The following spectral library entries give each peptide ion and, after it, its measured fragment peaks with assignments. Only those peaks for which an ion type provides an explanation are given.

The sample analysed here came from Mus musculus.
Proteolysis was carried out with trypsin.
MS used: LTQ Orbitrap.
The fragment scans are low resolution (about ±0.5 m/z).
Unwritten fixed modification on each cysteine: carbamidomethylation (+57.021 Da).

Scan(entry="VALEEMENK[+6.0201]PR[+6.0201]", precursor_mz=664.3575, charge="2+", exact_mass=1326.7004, ions=[(278.1, 26, "y2"), (385.4, 2, "a4"), (412.4, 10, "y3"), (458.3, 7, "y7 2+"), (509.4, 6, "y4-NH3"), (522.8, 11, "y8 2+"), (526.5, 28, "y4"), (527.4, 6, "y4 13C"), (542.3, 5, "b5"), (579.5, 100, "y9 2+"), (615.0, 50, "y10 2+"), (638.5, 3, "y5-NH3"), (768.5, 2, "y6-H2O"), (769.4, 6, "y6-NH3"), (770.4, 3, "y6-NH3 13C"), (786.4, 38, "y6"), (787.4, 11, "y6 13C"), (802.3, 7, "b7"), (803.4, 3, "b7 13C"), (897.5, 10, "y7-H2O"), (915.4, 48, "y7"), (1026.5, 4, "y8-H2O"), (1044.6, 35, "y8"), (1045.7, 11, "y8 13C"), (1050.4, 6, "b9"), (1051.5, 4, "b9 13C"), (1157.7, 14, "y9"), (1158.8, 4, "y9 13C")])
ID confidence: near certain, 99%

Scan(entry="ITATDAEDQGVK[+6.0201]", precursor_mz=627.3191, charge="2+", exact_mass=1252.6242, ions=[(215.2, 5, "b2"), (309.3, 2, "y3"), (369.3, 2, "b4-H2O"), (387.3, 2, "b4"), (437.4, 6, "y4"), (484.5, 4, "b5-H2O"), (502.3, 7, "b5"), (520.3, 8, "y10 2+"), (552.5, 10, "y5"), (571.0, 4, "y11 2+"), (573.3, 4, "b6"), (618.2, 100, "parent-H2O 2+"), (681.5, 10, "y6"), (684.5, 4, "b7-H2O"), (752.6, 19, "y7"), (799.3, 3, "b8-H2O"), (817.5, 4, "b8"), (867.5, 21, "y8"), (945.6, 3, "b9"), (968.6, 16, "y9"), (1021.7, 2, "y10-H2O"), (1039.6, 43, "y10"), (1083.6, 5, "b11-H2O"), (1101.5, 9, "b11"), (1140.7, 3, "y11")])
ID confidence: near certain, 99%

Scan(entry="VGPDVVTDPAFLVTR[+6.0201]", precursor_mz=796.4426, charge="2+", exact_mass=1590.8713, ions=[(351.2, 5, "b4-H2O"), (369.3, 9, "b4"), (381.3, 6, "y3"), (440.4, 7, "a5"), (450.3, 17, "b5-H2O"), (451.3, 6, "b5-H2O 13C"), (468.4, 18, "b5"), (494.4, 11, "y4"), (539.5, 4, "a6"), (549.4, 8, "b6-H2O"), (567.5, 14, "b6"), (641.4, 7, "y5"), (650.4, 11, "b7-H2O"), (668.4, 7, "b7"), (718.6, 43, "y13 2+"), (747.2, 6, "y14 2+"), (765.5, 10, "b8-H2O"), (766.5, 6, "b8-H2O 13C"), (783.4, 34, "b8"), (787.3, 18, "parent-H2O 2+"), (809.6, 30, "y7"), (810.5, 5, "y7 13C"), (924.7, 42, "y8"), (925.8, 14, "y8 13C"), (933.6, 7, "b10-H2O"), (1025.6, 100, "y9"), (1026.7, 34, "y9 13C"), (1124.8, 75, "y10"), (1125.9, 31, "y10 13C"), (1211.8, 6, "b12"), (1223.8, 9, "y11"), (1224.8, 8, "y11 13C"), (1310.7, 5, "b13"), (1320.9, 5, "y12-H2O")])
ID confidence: near certain, 99%

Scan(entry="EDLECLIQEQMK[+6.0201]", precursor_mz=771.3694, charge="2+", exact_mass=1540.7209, ions=[(412.4, 6, "y3"), (469.3, 6, "b4-H2O"), (541.3, 54, "y4"), (593.0, 6, "y9 2+"), (629.0, 6, "b5-H2O"), (640.4, 12, "y10-H2O 2+"), (669.3, 100, "y5"), (742.2, 26, "b6-H2O"), (760.1, 7, "b6"), (873.3, 27, "b7"), (895.4, 25, "y7"), (983.4, 7, "b8-H2O"), (1001.5, 18, "b8"), (1055.6, 43, "y8"), (1112.6, 11, "b9-H2O"), (1184.4, 8, "y9"), (1371.7, 10, "b11-H2O"), (1389.5, 22, "b11")])
ID confidence: near certain, 99%